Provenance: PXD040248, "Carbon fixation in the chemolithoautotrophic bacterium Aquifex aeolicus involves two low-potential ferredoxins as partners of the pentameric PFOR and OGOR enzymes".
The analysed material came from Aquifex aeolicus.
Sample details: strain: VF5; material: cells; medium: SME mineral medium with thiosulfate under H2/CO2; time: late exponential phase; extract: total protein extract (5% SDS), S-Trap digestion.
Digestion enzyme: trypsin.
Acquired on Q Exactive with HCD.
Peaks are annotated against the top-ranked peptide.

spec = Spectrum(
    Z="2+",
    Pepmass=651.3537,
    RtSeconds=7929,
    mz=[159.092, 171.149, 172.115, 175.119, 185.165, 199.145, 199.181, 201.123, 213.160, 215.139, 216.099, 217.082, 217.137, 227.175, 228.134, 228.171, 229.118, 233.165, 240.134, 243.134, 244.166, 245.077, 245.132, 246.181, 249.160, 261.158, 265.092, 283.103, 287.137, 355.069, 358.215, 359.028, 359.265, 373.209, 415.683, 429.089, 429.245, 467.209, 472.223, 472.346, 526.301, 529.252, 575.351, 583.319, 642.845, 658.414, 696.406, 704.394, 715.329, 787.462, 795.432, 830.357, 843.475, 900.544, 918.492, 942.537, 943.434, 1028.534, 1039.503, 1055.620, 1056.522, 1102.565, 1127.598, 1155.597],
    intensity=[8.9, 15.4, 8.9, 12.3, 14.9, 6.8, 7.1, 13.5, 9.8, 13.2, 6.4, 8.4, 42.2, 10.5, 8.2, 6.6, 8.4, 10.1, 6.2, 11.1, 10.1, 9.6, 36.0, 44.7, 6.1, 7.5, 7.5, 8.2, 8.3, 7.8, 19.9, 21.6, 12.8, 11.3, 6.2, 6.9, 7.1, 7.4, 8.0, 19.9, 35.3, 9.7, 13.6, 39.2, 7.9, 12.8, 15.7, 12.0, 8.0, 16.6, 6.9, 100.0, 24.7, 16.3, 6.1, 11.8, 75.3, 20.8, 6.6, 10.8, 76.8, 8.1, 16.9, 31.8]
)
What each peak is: 159.092 immonium W | 185.165 internal-LV-CO | 199.181 internal-LL-CO | 201.123 internal-DL-CO | 213.160 internal-LV | 227.175 internal-LL | 228.171 y2-H2O | 229.118 internal-DL | 246.181 y2 | 359.265 y3 | 415.683 b6++ | 472.223 b7++ | 472.346 y4 | 529.252 b4 | 642.845 precursor-NH3++ | 715.329 b5 | 830.357 b6 | 943.434 b7 | 1028.534 a8 | 1039.503 b8-NH3 | 1056.522 b8 | 1127.598 y9-H2O | 1155.597 b9
Interpretation: RDAWWDLLVK
Confidence: 99%
Could also be: none
Mods: none
Molecular formula: C62H92N16O15
Calculated mass: 1300.6928 Da
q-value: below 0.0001
From protein: Outer membrane protein assembly factor BamA (omp, O67326)
Protein positions: 433-442
Organism: Aquifex aeolicus
Stretches of unproven order: R1-W4
Another precursor seems to contribute: MILVFLGPPGAGK [z=2] - 245.132 b2 | 358.215 b3 | 429.245 y5 | 526.301 y6 | 583.319 y7 | 696.406 y8 | 843.475 y9 | 942.537 y10 | 1055.620 y11